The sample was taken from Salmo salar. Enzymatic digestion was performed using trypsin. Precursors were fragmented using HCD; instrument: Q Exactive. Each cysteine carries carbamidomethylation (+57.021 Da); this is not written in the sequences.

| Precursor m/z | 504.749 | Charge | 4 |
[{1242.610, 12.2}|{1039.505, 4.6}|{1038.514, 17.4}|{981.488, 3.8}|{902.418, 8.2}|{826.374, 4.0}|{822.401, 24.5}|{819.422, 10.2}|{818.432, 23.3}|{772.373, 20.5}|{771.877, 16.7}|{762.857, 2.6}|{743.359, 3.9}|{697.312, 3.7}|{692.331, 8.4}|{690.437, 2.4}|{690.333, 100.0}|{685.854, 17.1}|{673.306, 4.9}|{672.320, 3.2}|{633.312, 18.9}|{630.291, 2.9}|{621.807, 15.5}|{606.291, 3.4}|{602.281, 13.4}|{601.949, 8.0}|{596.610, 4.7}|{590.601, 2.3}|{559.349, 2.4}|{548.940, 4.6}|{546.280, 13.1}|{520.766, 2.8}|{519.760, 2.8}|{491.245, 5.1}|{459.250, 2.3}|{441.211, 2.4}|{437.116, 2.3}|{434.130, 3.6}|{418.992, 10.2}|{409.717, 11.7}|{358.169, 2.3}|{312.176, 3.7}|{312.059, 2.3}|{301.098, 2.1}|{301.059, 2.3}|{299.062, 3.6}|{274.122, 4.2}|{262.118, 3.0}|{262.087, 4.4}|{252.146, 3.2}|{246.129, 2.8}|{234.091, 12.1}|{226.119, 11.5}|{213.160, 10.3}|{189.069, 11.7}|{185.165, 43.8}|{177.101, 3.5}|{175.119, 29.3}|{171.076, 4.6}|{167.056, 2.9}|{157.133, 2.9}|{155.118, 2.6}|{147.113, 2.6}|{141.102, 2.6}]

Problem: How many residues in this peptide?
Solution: Residues: 18.

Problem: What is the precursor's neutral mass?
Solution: It is 2014.967 Da, since (m/z − 1.00728) × 4 gives that value.

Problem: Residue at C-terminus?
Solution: Residue: arginine (R).

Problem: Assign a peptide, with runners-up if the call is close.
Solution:
  VLCTGDKGFGYKGSSFHR (almost certain)

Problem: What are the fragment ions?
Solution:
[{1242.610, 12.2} [y11]|{1039.505, 4.6} [n/a]|{1038.514, 17.4} [y9]|{981.488, 3.8} [y8]|{902.418, 8.2} [y16 2+]|{826.374, 4.0} [n/a]|{822.401, 24.5} [y15 2+]|{819.422, 10.2} [n/a]|{818.432, 23.3} [y7]|{772.373, 20.5} [y14 2+ 13C]|{771.877, 16.7} [y14 2+]|{762.857, 2.6} [n/a]|{743.359, 3.9} [y13 2+]|{697.312, 3.7} [n/a]|{692.331, 8.4} [b13 2+]|{690.437, 2.4} [n/a]|{690.333, 100.0} [y6]|{685.854, 17.1} [y12 2+]|{673.306, 4.9} [y6-NH3]|{672.320, 3.2} [y6-H2O]|{633.312, 18.9} [y5]|{630.291, 2.9} [n/a]|{621.807, 15.5} [y11 2+]|{606.291, 3.4} [n/a]|{602.281, 13.4} [y16 3+ 13C]|{601.949, 8.0} [y16 3+]|{596.610, 4.7} [n/a]|{590.601, 2.3} [n/a]|{559.349, 2.4} [n/a]|{548.940, 4.6} [n/a]|{546.280, 13.1} [y4]|{520.766, 2.8} [n/a]|{519.760, 2.8} [y9 2+]|{491.245, 5.1} [y8 2+]|{459.250, 2.3} [y3]|{441.211, 2.4} [n/a]|{437.116, 2.3} [n/a]|{434.130, 3.6} [n/a]|{418.992, 10.2} [n/a]|{409.717, 11.7} [y7 2+]|{358.169, 2.3} [n/a]|{312.176, 3.7} [y2]|{312.059, 2.3} [n/a]|{301.098, 2.1} [n/a]|{301.059, 2.3} [n/a]|{299.062, 3.6} [n/a]|{274.122, 4.2} [int(LC)]|{262.118, 3.0} [int(GFG)]|{262.087, 4.4} [int(CT)]|{252.146, 3.2} [n/a]|{246.129, 2.8} [int(LC-CO)]|{234.091, 12.1} [int(CT-CO)]|{226.119, 11.5} [n/a]|{213.160, 10.3} [b2]|{189.069, 11.7} [n/a]|{185.165, 43.8} [a2]|{177.101, 3.5} [n/a]|{175.119, 29.3} [y1]|{171.076, 4.6} [n/a]|{167.056, 2.9} [n/a]|{157.133, 2.9} [n/a]|{155.118, 2.6} [n/a]|{147.113, 2.6} [n/a]|{141.102, 2.6} [n/a]]

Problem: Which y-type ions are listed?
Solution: y1, y2, y3, y4, y5, y6, y7, y8, y9, y11, y12, y13, y14, y15 and y16.